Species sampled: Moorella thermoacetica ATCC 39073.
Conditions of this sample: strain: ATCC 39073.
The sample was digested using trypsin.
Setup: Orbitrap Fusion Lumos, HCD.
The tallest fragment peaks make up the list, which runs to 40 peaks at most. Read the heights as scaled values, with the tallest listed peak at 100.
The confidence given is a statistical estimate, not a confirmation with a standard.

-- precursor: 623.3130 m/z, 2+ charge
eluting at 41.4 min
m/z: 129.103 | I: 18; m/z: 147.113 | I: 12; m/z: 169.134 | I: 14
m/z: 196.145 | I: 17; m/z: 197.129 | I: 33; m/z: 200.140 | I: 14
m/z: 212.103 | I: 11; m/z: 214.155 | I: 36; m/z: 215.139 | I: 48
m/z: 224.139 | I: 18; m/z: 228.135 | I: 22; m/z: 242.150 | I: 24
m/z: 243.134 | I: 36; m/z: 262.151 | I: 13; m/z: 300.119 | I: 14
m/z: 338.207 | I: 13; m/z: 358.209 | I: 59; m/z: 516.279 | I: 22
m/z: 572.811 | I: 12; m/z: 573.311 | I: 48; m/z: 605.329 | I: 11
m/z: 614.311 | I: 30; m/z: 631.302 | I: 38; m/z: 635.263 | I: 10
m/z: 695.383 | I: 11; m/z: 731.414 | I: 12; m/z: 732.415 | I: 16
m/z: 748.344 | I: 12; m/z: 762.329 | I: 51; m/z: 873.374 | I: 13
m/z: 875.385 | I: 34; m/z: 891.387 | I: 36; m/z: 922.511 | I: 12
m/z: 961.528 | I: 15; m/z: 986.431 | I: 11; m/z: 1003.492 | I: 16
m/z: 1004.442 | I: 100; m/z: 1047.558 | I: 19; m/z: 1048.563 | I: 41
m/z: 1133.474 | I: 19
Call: QLIEMDGTPNK [0.99]
Modified residues: none | Chemical formula: C52H88N14O19S | Bonds covered: 6 of 10 | Order taken from the database: Q1-L2, E4-M5, G7-T8, P9-N10
Peak labels:
m/z: 129.103 | I: 18 (y1-H2O); m/z: 147.113 | I: 12 (y1); m/z: 169.134 | I: 14 (unassigned)
m/z: 196.145 | I: 17 (unassigned); m/z: 197.129 | I: 33 (unassigned); m/z: 200.140 | I: 14 (unassigned)
m/z: 212.103 | I: 11 (unassigned); m/z: 214.155 | I: 36 (a2); m/z: 215.139 | I: 48 (unassigned)
m/z: 224.139 | I: 18 (b2-H2O); m/z: 228.135 | I: 22 (unassigned); m/z: 242.150 | I: 24 (b2)
m/z: 243.134 | I: 36 (unassigned); m/z: 262.151 | I: 13 (unassigned); m/z: 300.119 | I: 14 (unassigned)
m/z: 338.207 | I: 13 (b3-NH3); m/z: 358.209 | I: 59 (y3); m/z: 516.279 | I: 22 (y5)
m/z: 572.811 | I: 12 (unassigned); m/z: 573.311 | I: 48 (unassigned); m/z: 605.329 | I: 11 (unassigned)
m/z: 614.311 | I: 30 (precursor-H2O^2); m/z: 631.302 | I: 38 (y6); m/z: 635.263 | I: 10 (unassigned)
m/z: 695.383 | I: 11 (unassigned); m/z: 731.414 | I: 12 (unassigned); m/z: 732.415 | I: 16 (unassigned)
m/z: 748.344 | I: 12 (unassigned); m/z: 762.329 | I: 51 (unassigned); m/z: 873.374 | I: 13 (y8-H2O)
m/z: 875.385 | I: 34 (unassigned); m/z: 891.387 | I: 36 (y8); m/z: 922.511 | I: 12 (unassigned)
m/z: 961.528 | I: 15 (unassigned); m/z: 986.431 | I: 11 (unassigned); m/z: 1003.492 | I: 16 (unassigned)
m/z: 1004.442 | I: 100 (unassigned); m/z: 1047.558 | I: 19 (unassigned); m/z: 1048.563 | I: 41 (unassigned)
m/z: 1133.474 | I: 19 (unassigned)